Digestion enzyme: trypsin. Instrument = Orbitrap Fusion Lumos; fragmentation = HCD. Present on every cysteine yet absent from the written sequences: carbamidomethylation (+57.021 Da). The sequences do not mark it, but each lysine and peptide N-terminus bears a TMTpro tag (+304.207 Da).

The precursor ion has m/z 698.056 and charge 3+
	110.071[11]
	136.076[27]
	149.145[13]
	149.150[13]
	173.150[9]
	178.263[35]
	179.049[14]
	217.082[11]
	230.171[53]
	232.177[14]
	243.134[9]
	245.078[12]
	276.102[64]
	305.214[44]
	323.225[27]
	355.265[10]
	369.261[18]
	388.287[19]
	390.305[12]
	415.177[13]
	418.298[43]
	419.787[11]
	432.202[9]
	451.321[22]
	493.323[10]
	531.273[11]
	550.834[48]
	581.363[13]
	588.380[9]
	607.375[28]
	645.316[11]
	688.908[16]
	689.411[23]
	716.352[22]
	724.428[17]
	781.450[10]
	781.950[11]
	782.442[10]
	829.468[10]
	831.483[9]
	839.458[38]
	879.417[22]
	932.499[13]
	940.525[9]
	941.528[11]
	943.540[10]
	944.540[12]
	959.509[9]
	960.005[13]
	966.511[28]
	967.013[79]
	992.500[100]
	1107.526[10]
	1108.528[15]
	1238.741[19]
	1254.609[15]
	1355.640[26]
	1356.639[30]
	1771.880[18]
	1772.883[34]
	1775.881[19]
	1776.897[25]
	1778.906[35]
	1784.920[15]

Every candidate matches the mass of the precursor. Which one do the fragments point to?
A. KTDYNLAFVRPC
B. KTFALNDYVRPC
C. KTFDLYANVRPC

C - KTFDLYANVRPC. Matches among the b and y ions: 9 for A, 11 for B and 19 for C.

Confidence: confident
Annotated peaks:
y1 179.05
y2 276.10
y3 432.20
y4 531.27
y5 645.32
y6 716.35
y7 879.42
y8 992.50
y9 1107.53
y10 1254.61
y11 1355.64
b1 2+ 369.26
b2 2+ 419.79
b3 2+ 493.32
b4 2+ 550.83
b5 2+ 607.38
b6 2+ 688.91
b7 2+ 724.43
b8 2+ 781.45
y3-NH3 415.18
Imm-Y 136.08
intact tag 305.21
b6 2+ M+1 689.41
b8 2+ M+1 781.95
y11 M+1 1356.64